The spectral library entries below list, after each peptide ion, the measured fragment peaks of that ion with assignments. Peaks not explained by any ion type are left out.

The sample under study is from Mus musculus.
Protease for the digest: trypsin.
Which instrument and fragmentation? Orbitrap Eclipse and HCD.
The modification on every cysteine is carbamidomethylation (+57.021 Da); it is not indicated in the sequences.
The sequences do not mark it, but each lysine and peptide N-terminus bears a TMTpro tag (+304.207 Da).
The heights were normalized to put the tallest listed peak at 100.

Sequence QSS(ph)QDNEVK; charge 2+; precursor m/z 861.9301
305.214 / 34 = tag ion
405.278 / 15 = a1
433.273 / 71 = b1
451.320 / 82 = y1
492.311 / 4 = a2
520.305 / 15 = b2
550.388 / 30 = y2
589.326 / 20 = b3-98
661.420 / 7 = y3-18
679.431 / 11 = y3
717.385 / 8 = b4-98
776.454 / 8 = y4-17
793.474 / 36 = y4
812.943 / 100 = precursor-98^2+
832.412 / 14 = b5-98
852.925 / 5 = precursor-18^2+
908.500 / 12 = y5
930.388 / 7 = b5
946.454 / 7 = b6-98
1018.549 / 4 = y6-18
1019.531 / 4 = y6-17
1036.559 / 10 = y6
1075.497 / 16 = b7-98
1105.580 / 10 = y7-98
1173.472 / 6 = b7
1272.543 / 4 = b8
Probability: 99%

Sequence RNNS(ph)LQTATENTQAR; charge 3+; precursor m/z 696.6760
158.093 / 13 = y1-17
175.119 / 89 = y1
246.156 / 16 = y2
288.183 / 21 = b2^2+
305.214 / 78 = tag ion
379.715 / 72 = b4-98^2+
436.256 / 14 = b5-98^2+
475.262 / 15 = y4
500.286 / 21 = b6-98^2+
500.788 / 21 = b6-98^2+ isotope
589.307 / 46 = y5
664.017 / 100 = precursor-98^3+
718.350 / 25 = y6
819.396 / 57 = y7
890.432 / 49 = y8
991.481 / 61 = y9
1102.519 / 17 = y10-17
1119.535 / 24 = y10
1232.619 / 13 = y11
Probability: 99%

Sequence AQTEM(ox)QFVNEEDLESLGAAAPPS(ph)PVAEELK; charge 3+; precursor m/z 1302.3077
120.081 / 13 = F immonium
266.150 / 16 = int APP
305.214 / 54 = tag ion
362.111 / 38 = int PPS(ph)
376.251 / 16 = b1
451.320 / 100 = y1
488.162 / 12 = int NEED
504.309 / 25 = b2
564.404 / 24 = y2
579.838 / 8 = y8-98^2+
605.359 / 12 = b3
629.271 / 7 = int PPS(ph)PVA
676.890 / 10 = y10-98^2+
693.446 / 23 = y3
725.880 / 26 = y10^2+
726.380 / 34 = y10^2+ isotope
726.882 / 35 = y10^2+ 2nd isotope
734.400 / 34 = b4
822.488 / 20 = y4
881.431 / 18 = b5
893.527 / 31 = y5
945.497 / 18 = b6-64
1009.494 / 26 = b6
1089.644 / 33 = y7
1092.562 / 16 = b7-64
1156.563 / 16 = b7
1158.667 / 28 = y8-98
1191.628 / 14 = b8-64
1192.635 / 19 = b8-64 isotope
1255.630 / 27 = b8
1256.631 / 35 = b8 isotope
1352.771 / 13 = y10-98
1353.776 / 19 = y10-98 isotope
Probability: 99%